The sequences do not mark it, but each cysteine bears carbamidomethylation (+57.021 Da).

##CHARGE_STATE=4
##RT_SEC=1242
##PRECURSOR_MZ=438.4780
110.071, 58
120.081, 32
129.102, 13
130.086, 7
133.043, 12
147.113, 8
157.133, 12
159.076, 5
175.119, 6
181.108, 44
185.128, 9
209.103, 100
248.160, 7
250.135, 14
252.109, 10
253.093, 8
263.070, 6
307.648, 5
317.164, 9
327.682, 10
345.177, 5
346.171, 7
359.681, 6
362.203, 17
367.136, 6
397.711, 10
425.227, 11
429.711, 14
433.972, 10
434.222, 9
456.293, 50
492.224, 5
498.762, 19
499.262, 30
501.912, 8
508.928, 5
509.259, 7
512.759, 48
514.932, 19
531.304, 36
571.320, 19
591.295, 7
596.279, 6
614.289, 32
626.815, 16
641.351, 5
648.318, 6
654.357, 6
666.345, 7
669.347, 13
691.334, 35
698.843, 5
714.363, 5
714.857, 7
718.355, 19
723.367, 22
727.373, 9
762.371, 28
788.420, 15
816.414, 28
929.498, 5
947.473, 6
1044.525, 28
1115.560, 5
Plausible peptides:
- HAPNGRPFFIDHNTK	0.90
Elemental formula: C79H115N25O21
Monoisotopic mass: 1749.8699 Da
Cleavages seen: 10 of 14
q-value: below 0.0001
Taxon: Homo sapiens
Stretches of unproven order: H1-A2, G5-R6, P7-F9
Ions assigned: 147.113 [y(1)] | 248.160 [y(2)] | 362.203 [y(3)] | 499.262 [y(4)] | 250.135 [y(4)(2+)] | 614.289 [y(5)] | 307.648 [y(5)(2+)] | 727.373 [y(6)] | 666.345 [y(11)(2+)] | 723.367 [y(12)(2+)] | 514.932 [y(13)(3+)] | 209.103 [b(2)] | 317.164 [b(6)(2+)] | 512.759 [b(9)(2+)] | 626.815 [b(11)(2+)] | 501.912 [b(13)(3+)] | 129.102 [y(1)-H2O] | 130.086 [y(1)-NH3] | 345.177 [y(3)-NH3] | 596.279 [y(5)-H2O] | 714.363 [y(12)-H2O(2+)] | 714.857 [y(12)-NH3(2+)] | 181.108 [a(2)] | 433.972 [p-H2O(4+)] | 434.222 [p-NH3(4+)] | 252.109 [internal HN] | 253.093 [internal DH] | 367.136 [internal DHN] | 425.227 [internal PNGR] | 669.347 [internal PNGRPF] | 110.071 [imm(H)] | 120.081 [imm(F)]

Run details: Sampled organism(s): Homo sapiens. Sample conditions: strain: U2OS; material: cells; genotype: overexpression of TMEM55B-GFP; extract: GFP immunoprecipitation, gel bands. Enzyme used for proteolysis: trypsin. Run on Orbitrap Fusion Lumos, fragmented with HCD.